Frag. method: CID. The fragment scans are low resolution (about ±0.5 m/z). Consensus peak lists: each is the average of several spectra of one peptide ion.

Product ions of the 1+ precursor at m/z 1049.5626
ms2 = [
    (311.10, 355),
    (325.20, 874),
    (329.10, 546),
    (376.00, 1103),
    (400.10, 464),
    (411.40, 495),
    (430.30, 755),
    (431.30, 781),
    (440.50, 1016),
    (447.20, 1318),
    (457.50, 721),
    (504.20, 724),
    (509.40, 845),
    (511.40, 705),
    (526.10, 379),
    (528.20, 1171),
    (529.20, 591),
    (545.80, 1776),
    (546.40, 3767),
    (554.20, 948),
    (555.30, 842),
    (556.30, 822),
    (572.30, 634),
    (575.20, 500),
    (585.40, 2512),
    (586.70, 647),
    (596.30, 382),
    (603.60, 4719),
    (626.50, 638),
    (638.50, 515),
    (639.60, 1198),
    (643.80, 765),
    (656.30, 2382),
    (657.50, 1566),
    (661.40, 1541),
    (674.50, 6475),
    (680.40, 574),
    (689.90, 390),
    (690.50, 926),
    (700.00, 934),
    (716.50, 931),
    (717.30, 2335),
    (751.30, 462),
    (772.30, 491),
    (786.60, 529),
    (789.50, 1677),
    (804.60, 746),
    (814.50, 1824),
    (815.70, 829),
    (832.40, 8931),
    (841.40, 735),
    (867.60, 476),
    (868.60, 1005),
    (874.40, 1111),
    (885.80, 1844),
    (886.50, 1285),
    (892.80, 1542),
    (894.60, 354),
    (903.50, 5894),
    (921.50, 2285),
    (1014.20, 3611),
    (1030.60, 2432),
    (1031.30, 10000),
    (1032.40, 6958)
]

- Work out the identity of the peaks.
  m/z 832.40: b7
m/z 674.50: y6
m/z 903.50: b8
m/z 603.60: b5
m/z 546.40: y5
m/z 585.40: b5-H2O
m/z 717.30: b6
m/z 814.50: b7-H2O
m/z 789.50: y7
m/z 447.20: y4

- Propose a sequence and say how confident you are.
  FIDKVNDAK
Reliability: confident, 99%
Also possible: n/a

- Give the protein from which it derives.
  Putative glucose-6-phosphate 1-epimerase (yeaD, P39173), residues 184 to 192.

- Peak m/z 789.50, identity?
  Ion y7 is the peak at m/z 789.50: the last 7 residues (DKVNDAK), charge 1+.